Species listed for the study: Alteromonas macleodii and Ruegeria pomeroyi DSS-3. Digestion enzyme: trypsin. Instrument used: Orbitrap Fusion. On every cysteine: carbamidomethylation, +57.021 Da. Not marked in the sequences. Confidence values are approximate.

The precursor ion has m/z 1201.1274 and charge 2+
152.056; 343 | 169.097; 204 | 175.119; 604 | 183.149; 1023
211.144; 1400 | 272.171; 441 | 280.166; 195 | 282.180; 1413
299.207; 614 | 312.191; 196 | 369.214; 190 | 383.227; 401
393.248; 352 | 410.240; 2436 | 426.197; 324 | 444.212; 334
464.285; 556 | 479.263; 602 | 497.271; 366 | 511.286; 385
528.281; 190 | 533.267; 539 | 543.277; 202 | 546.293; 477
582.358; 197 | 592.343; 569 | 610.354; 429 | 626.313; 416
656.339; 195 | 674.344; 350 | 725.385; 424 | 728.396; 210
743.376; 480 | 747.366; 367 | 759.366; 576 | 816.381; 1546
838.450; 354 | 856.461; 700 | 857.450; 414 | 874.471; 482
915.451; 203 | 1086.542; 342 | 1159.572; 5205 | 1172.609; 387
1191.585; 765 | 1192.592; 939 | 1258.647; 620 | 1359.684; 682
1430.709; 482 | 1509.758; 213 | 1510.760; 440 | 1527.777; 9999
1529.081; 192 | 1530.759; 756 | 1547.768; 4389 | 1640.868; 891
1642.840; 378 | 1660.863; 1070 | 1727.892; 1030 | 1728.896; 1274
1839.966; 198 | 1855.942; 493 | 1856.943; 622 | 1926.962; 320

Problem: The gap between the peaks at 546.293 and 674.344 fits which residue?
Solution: The spacing of 128.051 matches glutamine (Q), whose residue mass is 128.059.

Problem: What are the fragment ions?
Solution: {"y1": 175.119, "y4": 533.267, "y6": 759.366, "y7": 816.381, "y8": 915.451, "y10": 1159.572, "y11": 1258.647, "y12": 1359.684, "y13": 1430.709, "y14": 1527.777, "y15": 1640.868, "y16": 1727.892, "y17": 1855.942, "y18": 1926.962, "b5": 546.293, "b6": 674.344, "b8": 874.471, "y14-H2O": 1509.758, "y14-NH3": 1510.760, "b5-H2O": 528.281, "b6-H2O": 656.339, "b7-H2O": 743.376, "b8-H2O": 856.461, "b8-NH3": 857.450, "precursor-NH3²⁺": 1192.592, "internal PA": 169.097, "internal PL-CO": 183.149, "internal PL": 211.144, "internal PLA": 282.180, "internal TPL": 312.191, "internal SLPA": 369.214, "internal TPLA": 383.227, "internal PLAQ": 410.240, "internal PLAQS": 497.271, "internal PLAQSL": 610.354, "y16 M+1": 1728.896, "y17 M+1": 1856.943}

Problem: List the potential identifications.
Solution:
1. YTPLAQSLPATVPFVGPETQER 0.99

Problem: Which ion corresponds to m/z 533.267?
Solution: m/z: 533.267 | Ion: y4 | Description: the last 4 residues (TQER), charge 1+

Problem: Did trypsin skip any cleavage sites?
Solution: Count: 0.

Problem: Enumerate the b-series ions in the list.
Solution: b5, b6 and b8.

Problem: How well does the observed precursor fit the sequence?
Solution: Error +3.2 ppm vs. calculated m/z 1201.1235.